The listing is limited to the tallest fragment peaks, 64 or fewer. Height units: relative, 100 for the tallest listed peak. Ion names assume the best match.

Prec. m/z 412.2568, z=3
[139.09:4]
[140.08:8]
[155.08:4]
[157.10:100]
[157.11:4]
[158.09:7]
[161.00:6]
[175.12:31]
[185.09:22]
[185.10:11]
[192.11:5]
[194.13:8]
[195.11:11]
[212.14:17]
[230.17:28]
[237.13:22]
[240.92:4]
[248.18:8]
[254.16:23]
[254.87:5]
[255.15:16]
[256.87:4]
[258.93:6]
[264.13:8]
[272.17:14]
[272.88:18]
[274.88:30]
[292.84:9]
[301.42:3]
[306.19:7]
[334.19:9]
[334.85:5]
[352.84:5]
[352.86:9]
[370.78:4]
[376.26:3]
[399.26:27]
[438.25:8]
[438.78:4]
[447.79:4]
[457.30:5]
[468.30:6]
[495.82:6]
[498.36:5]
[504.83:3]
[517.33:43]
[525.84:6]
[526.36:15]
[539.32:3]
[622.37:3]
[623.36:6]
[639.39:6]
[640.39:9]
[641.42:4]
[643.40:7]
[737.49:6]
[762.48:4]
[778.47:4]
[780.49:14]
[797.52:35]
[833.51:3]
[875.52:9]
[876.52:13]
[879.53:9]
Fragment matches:
175.12 → y1
272.17 → y2
797.52 → y5
399.26 → y5^2
525.84 → y7^2
185.09 → b2
438.25 → b4
157.11 → y1-H2O
158.09 → y1-NH3
254.16 → y2-H2O
255.15 → y2-NH3
780.49 → y5-NH3
517.33 → y7-NH3^2
264.13 → b3-H2O
157.10 → a2
195.11 → int(PP)
526.36 → int(PAK[TMT6plex])
230.17 → tag ion
Peptide: SPPRPAK[TMT6plex]PR (90%)
Mods: a TMT 6/10/11-plex tag on K7
Elemental formula: C52[13C]4H96N17[15N]O13
Explained intensity: 55%
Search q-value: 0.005
Protein: Myelin-associated oligodendrocyte basic protein (Mobp, Q9D2P8)
Protein positions: 107-115
Organism: Mus musculus
Neutral mass: 1233.749 Da
Order taken from the database: S1-P2, P3-R4, P5-K7

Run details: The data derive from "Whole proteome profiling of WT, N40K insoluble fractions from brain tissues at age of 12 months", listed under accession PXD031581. In terms of species, the sample is from Mus musculus. Experimental condition: run type: fraction series; material: hippocampus; time: 12 months of age; extract: RIPA-insoluble fraction (8 M urea, 2% SDS); tmt mix: wild type and N40K transgenic; fraction: 30. Digestion enzyme: trypsin. Fragmentation: HCD; instrument: Q Exactive HF.